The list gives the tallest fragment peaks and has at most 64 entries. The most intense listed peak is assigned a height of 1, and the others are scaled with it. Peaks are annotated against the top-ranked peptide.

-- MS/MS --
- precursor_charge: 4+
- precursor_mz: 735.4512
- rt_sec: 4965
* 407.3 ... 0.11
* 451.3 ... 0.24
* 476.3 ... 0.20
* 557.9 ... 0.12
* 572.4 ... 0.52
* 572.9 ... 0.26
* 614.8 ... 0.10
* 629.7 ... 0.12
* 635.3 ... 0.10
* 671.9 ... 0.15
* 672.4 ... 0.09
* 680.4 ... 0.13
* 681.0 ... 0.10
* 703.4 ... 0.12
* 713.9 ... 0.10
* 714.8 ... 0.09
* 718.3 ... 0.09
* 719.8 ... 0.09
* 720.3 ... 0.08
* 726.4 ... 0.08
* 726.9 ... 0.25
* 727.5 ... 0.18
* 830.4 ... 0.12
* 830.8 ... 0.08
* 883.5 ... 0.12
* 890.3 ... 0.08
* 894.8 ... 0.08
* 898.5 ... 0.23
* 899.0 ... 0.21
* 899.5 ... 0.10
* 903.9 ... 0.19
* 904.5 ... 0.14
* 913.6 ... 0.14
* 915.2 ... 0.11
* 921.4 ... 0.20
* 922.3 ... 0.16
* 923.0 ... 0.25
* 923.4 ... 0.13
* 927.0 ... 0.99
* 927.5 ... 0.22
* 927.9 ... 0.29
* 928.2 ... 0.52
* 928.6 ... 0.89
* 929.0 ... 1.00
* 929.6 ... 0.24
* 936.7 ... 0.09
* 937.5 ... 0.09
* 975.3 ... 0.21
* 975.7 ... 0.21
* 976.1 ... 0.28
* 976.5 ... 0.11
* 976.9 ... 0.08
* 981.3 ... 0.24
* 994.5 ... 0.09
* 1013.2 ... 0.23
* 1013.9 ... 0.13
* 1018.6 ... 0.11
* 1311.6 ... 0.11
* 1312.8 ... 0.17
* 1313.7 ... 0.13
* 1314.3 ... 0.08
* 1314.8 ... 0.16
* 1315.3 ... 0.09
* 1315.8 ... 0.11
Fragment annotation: 451.3 (y_1), 557.9 (b_4^2), 572.4 (y_4^2), 671.9 (b_6^2), 883.5 (y_2), 898.5 (b_10^2), 994.5 (y_11^2)
Leading candidate: [TMTpro]-K[TMTpro]TLYNNQPIDFLK[TMTpro]K[TMTpro] (confidence 0.99)
Elemental formula: C112[13C]28H228N24[15N]8O34 | Calculated mass: 2937.7798 Da | Share of listed intensity explained: 12% | Organism: Homo sapiens

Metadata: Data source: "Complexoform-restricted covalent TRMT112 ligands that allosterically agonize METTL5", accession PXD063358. Sample origin: Homo sapiens. Experimental condition: strain: Ramos; material: cells; extract: streptavidin enrichment of probe-labelled proteins (protein-directed ABPP); method: TMT multiplex, MS3, Orbitrap; multiplexed conditions: DMSO or competitors FWG-1A, FWG-1B, FWG-2A, FWG-2B (50 µM, 3 h) followed by alkyne probes FWG-3A, FWG-3B, FWG-4A, FWG-4B (10 µM, 1 h); fraction: 01. The proteins were cleaved with trypsin. Dissociation method: CID. Fragment m/z values are accurate only to about 0.5.